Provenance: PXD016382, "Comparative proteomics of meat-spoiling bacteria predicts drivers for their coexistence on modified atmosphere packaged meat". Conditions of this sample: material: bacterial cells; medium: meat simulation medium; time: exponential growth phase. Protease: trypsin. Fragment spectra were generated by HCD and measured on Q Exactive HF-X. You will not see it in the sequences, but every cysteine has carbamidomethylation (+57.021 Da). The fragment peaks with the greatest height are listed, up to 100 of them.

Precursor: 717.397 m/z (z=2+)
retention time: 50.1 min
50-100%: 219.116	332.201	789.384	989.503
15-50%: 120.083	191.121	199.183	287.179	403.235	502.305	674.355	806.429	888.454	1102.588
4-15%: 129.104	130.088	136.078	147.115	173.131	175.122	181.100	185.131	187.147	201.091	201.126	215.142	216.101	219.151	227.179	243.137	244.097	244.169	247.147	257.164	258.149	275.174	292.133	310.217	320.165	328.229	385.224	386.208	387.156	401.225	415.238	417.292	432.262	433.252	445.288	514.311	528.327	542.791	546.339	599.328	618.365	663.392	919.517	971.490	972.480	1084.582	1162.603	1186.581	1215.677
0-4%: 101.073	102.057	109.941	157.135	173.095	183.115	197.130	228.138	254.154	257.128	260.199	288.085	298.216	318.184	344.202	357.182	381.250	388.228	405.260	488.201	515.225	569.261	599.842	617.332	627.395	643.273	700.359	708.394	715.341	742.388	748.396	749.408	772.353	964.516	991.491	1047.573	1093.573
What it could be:
#1 FAILTVDGDVQQK | confident
Molecular formula: C64H104N16O21
Cleavages seen: 11 of 12
Precursor neutral mass: 1432.779 Da
Annotation: 147.115 [y1+], 275.174 [y2+], 403.235 [y3+], 502.305 [y4+], 617.332 [y5+], 674.355 [y6+], 789.384 [y7+], 888.454 [y8+], 989.503 [y9+], 1102.588 [y10+], 1215.677 [y11+], 219.116 [b2+], 332.201 [b3+], 445.288 [b4+], 546.339 [b5+], 129.104 [y1-H2O+], 130.088 [y1-NH3+], 257.164 [y2-H2O+], 258.149 [y2-NH3+], 385.224 [y3-H2O+], 386.208 [y3-NH3+], 599.328 [y5-H2O+], 772.353 [y7-NH3+], 971.490 [y9-H2O+], 972.480 [y9-NH3+], 1084.582 [y10-H2O+], 542.791 [y10-H2O++], 528.327 [b5-H2O+], 627.395 [b6-H2O+], 191.121 [a2+], 417.292 [a4+], 708.394 [precursor-H2O++], 157.135 [int(AI-CO)], 173.131 [int(TV-CO)], 183.115 [int(TV-H2O)], 185.131 [int(AI)], 187.147 [int(LT-CO)], 197.130 [int(LT-H2O)], 199.183 [int(IL-CO)], 201.126 [int(TV)], 215.142 [int(LT)], 227.179 [int(IL)], 228.138 [int(VQ)], 257.128 [int(QQ)], 288.085 [int(DGD)], 298.216 [int(AIL)], 310.217 [int(ILT-H2O)], 328.229 [int(ILT)], 387.156 [int(VDGD)], 101.073 [imm Q], 120.083 [imm F]